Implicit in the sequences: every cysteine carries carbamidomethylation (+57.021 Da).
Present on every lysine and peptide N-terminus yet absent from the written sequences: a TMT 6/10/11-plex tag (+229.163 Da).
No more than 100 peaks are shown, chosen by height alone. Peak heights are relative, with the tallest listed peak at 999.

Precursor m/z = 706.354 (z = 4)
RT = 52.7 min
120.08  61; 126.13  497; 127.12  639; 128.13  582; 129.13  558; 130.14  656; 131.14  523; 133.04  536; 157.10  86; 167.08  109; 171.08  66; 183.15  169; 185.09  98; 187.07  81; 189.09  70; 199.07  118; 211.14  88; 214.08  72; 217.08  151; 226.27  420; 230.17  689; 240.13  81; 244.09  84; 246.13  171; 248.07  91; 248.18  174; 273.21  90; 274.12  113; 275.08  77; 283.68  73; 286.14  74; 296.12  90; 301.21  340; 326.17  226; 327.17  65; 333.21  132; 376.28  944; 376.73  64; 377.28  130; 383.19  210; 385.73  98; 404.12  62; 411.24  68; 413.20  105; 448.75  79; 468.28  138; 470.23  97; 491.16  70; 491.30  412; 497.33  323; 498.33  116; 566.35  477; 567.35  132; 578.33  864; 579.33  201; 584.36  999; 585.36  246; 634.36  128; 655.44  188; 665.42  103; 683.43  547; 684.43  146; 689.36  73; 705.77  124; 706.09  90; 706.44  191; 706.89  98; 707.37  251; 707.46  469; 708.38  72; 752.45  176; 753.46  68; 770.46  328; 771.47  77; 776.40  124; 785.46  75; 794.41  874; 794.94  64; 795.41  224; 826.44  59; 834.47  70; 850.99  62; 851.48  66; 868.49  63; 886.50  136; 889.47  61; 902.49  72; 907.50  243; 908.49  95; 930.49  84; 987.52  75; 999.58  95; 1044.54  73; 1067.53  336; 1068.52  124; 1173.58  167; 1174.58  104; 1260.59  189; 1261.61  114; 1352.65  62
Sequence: APVSVSCGGESPLDGICLSESDK, almost certain, 99%
Chemical formula: C112[13C]8H198N28[15N]2O43S2
Monoisotopic mass: 2821.3880 Da
Matched intensity: 80%
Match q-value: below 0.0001
Source protein: Transforming acidic coiled-coil-containing protein 1 (TACC1, O75410)
Residues: 581-603
Protein's organism: Homo sapiens
Stretches of unproven order: P2-V3, P12-L13, D14-I16, S19-E20
Annotated peaks: 126.13 reporter; 127.12 reporter; 128.13 reporter; 129.13 reporter; 130.14 reporter; 131.14 reporter; 133.04 C(cam) immonium; 157.10 internal SP-CO; 167.08 internal SP-H2O; 183.15 internal PL-CO; 185.09 internal SP; 187.07 internal GE; 189.09 internal ES-CO; 199.07 internal ES-H2O; 211.14 internal PL; 217.08 internal ES; 230.17 tag ion; 244.09 internal GGE; 246.13 internal IC-CO; 248.07 internal SC; 273.21 a1; 274.12 internal IC; 275.08 internal CGG; 286.14 internal LDG; 301.21 b1; 326.17 internal PLD; 376.28 y1; 377.28 y1 M+1; 383.19 internal PLDG; 404.12 internal CGGE; 413.20 internal SPLD; 491.30 y2; 497.33 b3; 498.33 b3 M+1; 566.35 b4-H2O; 567.35 b4-H2O M+1; 578.33 y3; 579.33 y3 M+1; 584.36 b4; 585.36 b4 M+1; 655.44 a5; 665.42 b5-H2O; 683.43 b5; 684.43 b5 M+1; 689.36 y4-H2O; 752.45 b6-H2O; 753.46 b6-H2O M+1; 770.46 b6; 771.47 b6 M+1; 776.40 y5-H2O; 794.41 y5; 795.41 y5 M+1; 889.47 y6-H2O; 907.50 y6; 930.49 b7; 987.52 b8; 1044.54 b9; 1067.53 y7; 1068.52 y7 M+1; 1173.58 b10; 1174.58 b10 M+1; 1260.59 b11; 1261.61 b11 M+1; 1352.65 y10

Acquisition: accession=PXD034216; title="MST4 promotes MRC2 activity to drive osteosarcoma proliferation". The biological source of the sample is Homo sapiens. Conditions of this sample: strain: SaOS-2; material: osteosarcoma cells; tmt mix: MST4 overexpression and empty vector control, three replicates each. Digestion enzyme: trypsin. Instrument = Orbitrap Fusion; fragmentation = HCD.